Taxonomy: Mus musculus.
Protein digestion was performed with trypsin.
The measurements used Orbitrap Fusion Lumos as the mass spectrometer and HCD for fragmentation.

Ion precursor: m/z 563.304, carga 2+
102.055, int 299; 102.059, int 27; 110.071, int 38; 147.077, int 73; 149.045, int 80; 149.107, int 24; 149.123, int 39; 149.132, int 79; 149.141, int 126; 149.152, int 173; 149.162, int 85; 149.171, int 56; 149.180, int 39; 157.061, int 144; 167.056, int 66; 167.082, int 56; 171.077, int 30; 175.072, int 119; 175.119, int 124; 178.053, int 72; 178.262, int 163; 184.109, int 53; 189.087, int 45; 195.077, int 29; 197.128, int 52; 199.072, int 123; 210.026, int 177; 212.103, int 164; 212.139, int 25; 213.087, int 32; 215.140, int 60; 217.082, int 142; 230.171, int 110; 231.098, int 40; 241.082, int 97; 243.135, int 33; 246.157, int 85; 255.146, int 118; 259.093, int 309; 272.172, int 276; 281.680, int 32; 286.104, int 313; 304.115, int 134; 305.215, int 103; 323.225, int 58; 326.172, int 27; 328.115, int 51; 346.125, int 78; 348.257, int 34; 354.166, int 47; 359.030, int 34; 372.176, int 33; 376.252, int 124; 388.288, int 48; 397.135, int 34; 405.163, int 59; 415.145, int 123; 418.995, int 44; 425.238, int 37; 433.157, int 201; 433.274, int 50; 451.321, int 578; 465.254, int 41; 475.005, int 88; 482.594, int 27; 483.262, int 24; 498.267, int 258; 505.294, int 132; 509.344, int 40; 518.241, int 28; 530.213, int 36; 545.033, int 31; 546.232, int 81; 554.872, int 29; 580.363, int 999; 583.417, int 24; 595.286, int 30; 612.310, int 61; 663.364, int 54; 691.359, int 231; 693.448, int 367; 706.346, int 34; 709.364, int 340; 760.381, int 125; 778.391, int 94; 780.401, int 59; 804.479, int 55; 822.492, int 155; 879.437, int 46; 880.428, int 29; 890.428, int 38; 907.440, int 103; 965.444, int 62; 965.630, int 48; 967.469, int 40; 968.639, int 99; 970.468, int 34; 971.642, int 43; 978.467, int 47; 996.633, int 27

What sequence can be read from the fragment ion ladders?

The uncharged mass of the precursor at m/z 563.304 (2+) is 1124.593 Da.

y ladder from the C-terminus, baseline water + proton = 19.018:
y1 451.321: +432.303 = K(+304.21)
y2 580.363: +129.042 = E
y3 693.448: +113.085 = L/I
y4 822.492: +129.044 = E
From the last y ion to the whole peptide (MH+): 303.11 = an unresolved gap

From the N-terminus, the b series, with one proton (1.007) as its origin:
b2 175.072: +174.065 = perhaps S + S
b3 304.115: +129.043 = E
b4 433.157: +129.042 = E
MH+ less water exceeds the last b ion by 674.43, corresponding to an unresolved gap

These steps get as far as {174.065}EELEK[+304.2071], leaving the gaps open. L = Leu or Ile.

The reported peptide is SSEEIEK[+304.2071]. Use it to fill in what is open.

SS accounts for the 174.065 gap (calc. 174.064).
The peptide's calculated mass is 1124.589 Da.

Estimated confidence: fairly confident, 95%
Fragment assignments: immonium E (102.06), a2 (147.08), b2-H2O (157.06), b2 (175.07), b3-H2O (286.10), b3 (304.12), whole tag (305.22), internal SEE-H2O (328.12), internal SEE (346.13), internal EEI-H2O (354.17), internal EEI (372.18), a4 (405.16), b4-H2O (415.15), b4 (433.16), y1 (451.32), y2 (580.36), y3 (693.45), y4-H2O (804.48), y4 (822.49)